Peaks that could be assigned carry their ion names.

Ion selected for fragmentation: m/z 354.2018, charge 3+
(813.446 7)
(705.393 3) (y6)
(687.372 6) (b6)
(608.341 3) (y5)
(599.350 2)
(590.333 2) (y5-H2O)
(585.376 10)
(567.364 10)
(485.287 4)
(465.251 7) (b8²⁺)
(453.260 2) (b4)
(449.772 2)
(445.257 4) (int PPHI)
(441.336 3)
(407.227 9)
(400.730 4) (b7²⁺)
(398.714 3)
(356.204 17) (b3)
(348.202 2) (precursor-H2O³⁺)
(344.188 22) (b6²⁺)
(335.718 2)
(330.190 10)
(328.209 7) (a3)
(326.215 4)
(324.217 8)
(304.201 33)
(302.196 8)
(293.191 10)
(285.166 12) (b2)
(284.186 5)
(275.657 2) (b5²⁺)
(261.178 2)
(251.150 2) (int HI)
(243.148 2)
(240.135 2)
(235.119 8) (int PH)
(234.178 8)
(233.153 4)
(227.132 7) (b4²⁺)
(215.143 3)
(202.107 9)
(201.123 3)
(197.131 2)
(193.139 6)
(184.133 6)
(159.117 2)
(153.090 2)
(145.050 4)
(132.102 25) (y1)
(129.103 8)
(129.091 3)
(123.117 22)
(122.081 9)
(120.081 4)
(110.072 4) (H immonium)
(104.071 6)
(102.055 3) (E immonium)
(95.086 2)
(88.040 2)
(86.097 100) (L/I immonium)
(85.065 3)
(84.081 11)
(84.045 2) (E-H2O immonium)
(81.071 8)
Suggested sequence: RQAPPHIEL
Reliability: 99%
Elemental formula: C47H77N15O13; Theoretical neutral mass: 1059.5825 Da; Error: +1.0 ppm; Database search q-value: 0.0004; Protein match: PALM2-AKAP2 fusion protein (PALM2AKAP2, Q9Y2D5); Species: Homo sapiens; Neutral mass: 1059.584 Da

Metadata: organism=Homo sapiens. Experimental condition: strain: HMy2.C1R transfected with HLA-B*40:02; material: B lymphoblastoid cells; extract: HLA class I-bound peptides (W6/32 immunoaffinity, acid elution). No protease step here; the peptides were measured undigested. The peptide ions were fragmented by HCD; the mass spectrometer was Q Exactive.